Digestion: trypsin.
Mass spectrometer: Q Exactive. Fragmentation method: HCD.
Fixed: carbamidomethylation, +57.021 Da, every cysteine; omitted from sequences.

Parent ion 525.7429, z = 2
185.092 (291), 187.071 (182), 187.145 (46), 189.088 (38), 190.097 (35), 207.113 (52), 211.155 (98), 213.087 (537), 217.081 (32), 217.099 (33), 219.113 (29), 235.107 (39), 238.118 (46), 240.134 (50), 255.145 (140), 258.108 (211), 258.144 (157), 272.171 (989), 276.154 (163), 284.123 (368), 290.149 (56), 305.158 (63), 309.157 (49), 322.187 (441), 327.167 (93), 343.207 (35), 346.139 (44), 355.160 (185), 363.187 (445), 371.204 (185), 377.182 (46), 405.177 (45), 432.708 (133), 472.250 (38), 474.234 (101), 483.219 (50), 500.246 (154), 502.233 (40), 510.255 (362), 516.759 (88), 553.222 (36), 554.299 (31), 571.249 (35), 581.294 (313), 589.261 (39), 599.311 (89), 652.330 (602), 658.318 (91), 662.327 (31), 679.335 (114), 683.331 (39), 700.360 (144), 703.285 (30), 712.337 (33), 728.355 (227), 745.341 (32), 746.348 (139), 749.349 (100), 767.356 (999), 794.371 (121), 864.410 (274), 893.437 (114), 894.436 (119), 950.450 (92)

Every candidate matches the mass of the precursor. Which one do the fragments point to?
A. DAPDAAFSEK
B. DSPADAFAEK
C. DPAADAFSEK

DAPDAAFSEK, option A. Matched b and y ion counts: 10 for A, 1 for B and 8 for C.

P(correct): 0.99
Annotation: 767.356 (y7), 652.330 (y6), 213.087 (internal PD), 363.187 (y3), 284.123 (b3), 510.255 (y4), 581.294 (y5), 185.092 (internal PD-CO), 864.410 (y8), 258.108 (internal DAA), 355.160 (internal APDA), 187.071 (b2), 276.154 (y2), 258.144 (y2-H2O), 432.708 (y8++), 749.349 (y7-H2O), 290.149 (internal AAF), 207.113 (internal FS-CO), 377.182 (internal AAFS), 405.177 (internal DAAF), 235.107 (internal FS), 589.261 (internal PDAAFS), 189.088 (internal SE-CO), 217.081 (internal SE), 219.113 (internal AF)
Likely co-fragmented peptide: RVDEVEFR [z=2] - 322.187 (y2), 371.204 (b3), 500.246 (b4), 599.311 (b5), 679.335 (y5), 728.355 (b6), 794.371 (y6), 893.437 (y7)